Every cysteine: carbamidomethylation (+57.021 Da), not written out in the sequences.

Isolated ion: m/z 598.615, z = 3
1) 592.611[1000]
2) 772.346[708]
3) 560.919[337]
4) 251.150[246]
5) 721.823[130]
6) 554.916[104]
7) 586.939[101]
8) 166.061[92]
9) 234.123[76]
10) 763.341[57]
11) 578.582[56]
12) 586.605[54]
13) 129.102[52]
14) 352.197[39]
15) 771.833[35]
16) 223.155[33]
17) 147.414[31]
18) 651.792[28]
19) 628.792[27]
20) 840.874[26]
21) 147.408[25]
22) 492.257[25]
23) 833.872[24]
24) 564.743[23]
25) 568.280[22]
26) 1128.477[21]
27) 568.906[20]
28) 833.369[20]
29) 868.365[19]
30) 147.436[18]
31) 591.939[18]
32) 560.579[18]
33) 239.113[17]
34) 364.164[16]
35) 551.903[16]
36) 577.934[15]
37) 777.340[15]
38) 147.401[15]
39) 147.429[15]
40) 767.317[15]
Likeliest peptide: IHTGEKPYTCDKCGK
Confidence: very high
Chemical formula: C75H120N22O25S2 | Intensity explained: 78% | Bond coverage: 9 of 14 | Observed mass: 1792.823 Da | Order not fixed by the main ion series: G4-E5, P7-Y8, C10-D11, C13-K15
Fragment assignments: [(592.61, "precursor-18^3"), (772.35, "y13^2"), (560.92, "y14^3"), (251.15, "b2"), (721.82, "y12^2"), (763.34, "y13-18^2"), (129.10, "y1-18"), (352.20, "b3"), (223.16, "a2"), (651.79, "b11^2"), (628.79, "y10^2"), (840.87, "y14^2"), (492.26, "y4"), (564.74, "y9^2"), (1128.48, "y9"), (868.37, "y7"), (239.11, "internal HT"), (364.16, "y3"), (767.32, "y6")]

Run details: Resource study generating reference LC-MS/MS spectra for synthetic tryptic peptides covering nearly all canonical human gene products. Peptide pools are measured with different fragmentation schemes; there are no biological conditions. Experimental condition: run type: standard. Fragmentation used: HCD. Material: synthetic peptides.